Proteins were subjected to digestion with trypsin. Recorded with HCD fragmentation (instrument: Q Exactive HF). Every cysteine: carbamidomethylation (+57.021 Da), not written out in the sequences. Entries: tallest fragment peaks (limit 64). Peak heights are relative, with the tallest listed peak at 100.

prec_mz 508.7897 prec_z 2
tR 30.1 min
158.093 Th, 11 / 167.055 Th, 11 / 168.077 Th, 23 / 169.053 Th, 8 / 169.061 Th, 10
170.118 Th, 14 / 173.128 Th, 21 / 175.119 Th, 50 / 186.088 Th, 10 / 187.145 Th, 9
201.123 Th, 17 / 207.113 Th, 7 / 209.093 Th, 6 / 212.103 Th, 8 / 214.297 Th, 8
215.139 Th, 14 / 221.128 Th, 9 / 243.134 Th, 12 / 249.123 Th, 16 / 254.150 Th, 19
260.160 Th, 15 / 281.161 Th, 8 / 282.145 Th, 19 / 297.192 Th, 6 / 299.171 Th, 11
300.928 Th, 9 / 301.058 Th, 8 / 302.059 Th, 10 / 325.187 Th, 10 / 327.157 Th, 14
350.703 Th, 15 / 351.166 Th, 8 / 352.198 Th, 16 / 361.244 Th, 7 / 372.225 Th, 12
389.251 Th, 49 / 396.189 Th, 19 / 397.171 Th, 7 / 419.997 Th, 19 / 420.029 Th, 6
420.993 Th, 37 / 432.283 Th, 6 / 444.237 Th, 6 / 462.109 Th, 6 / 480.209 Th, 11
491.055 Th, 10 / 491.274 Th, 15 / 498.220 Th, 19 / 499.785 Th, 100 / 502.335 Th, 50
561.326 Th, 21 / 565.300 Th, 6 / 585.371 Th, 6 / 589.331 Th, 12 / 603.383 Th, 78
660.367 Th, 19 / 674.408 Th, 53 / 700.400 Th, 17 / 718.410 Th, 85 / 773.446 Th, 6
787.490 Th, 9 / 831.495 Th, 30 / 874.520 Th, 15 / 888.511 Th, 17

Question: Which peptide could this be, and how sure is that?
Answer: QGLDTIK(+86.04)R
ID confidence: high, 90%

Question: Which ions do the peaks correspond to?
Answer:
499.785: precursor-H2O++
718.410: y5
603.383: y4
175.119: y1
502.335: y3
389.251: y2
831.495: y6
168.077: b2-H2O
282.145: b3-NH3
498.220: b5-NH3
396.189: b4-H2O
888.511: y7
700.400: y5-H2O
350.703: y5-H2O++
215.139: internal TI
372.225: y2-NH3
299.171: b3
158.093: a2
186.088: b2
169.061: b2-NH3
187.145: internal TI-CO
281.161: b3-H2O
397.171: b4-NH3
585.371: y4-H2O

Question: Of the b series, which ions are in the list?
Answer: b2 and b3.

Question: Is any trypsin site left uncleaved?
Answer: Zero missed sites.